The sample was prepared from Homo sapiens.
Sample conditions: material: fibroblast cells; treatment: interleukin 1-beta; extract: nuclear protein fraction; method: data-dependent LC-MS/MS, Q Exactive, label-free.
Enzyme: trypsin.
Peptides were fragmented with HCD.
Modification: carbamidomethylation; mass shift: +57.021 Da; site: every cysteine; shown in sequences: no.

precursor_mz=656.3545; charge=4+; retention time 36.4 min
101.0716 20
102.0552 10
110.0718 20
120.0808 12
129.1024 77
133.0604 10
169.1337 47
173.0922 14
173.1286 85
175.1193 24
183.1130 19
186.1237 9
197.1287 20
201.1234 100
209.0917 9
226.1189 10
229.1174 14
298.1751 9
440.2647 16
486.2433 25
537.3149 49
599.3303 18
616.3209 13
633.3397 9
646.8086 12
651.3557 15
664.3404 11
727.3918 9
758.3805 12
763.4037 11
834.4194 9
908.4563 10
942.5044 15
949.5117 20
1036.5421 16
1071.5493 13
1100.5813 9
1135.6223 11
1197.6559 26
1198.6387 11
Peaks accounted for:
- 175.1193: y1 +R
- 440.2647: y4 +PPA
- 537.3149: y5 +P
- 651.3557: y6 +N
- 908.4563: y8 +EQ
- 1036.5421: y9 +K
- 1135.6223: y10 +V
- 949.5117: y17^2
- 633.3397: y17^3
- 1197.6559: y22^2
- 599.3303: y22^4
- 229.1174: b2 +DI
- 727.3918: y13-17^2
- 201.1234: a2
- 298.1751: a3
- 169.1337: int(PV-28)
- 173.0922: int(TA)
- 197.1287: int(PV)
- 226.1189: int(QP)
- 664.3404: int(PSKDVH)
- 101.0716: immonium Q
- 102.0552: immonium E
- 110.0718: immonium H
Possible sequences:
* DIPVTAQPSKDVHVVKEQNPPPAR (prob. 90%)
Modifications: none; Calculated mass: 2621.3925 Da; Backbone bonds with an ion: 9 of 23; Protein: TP53-binding protein 1 (TP53BP1, Q12888); Residues: 235-258; Species: Homo sapiens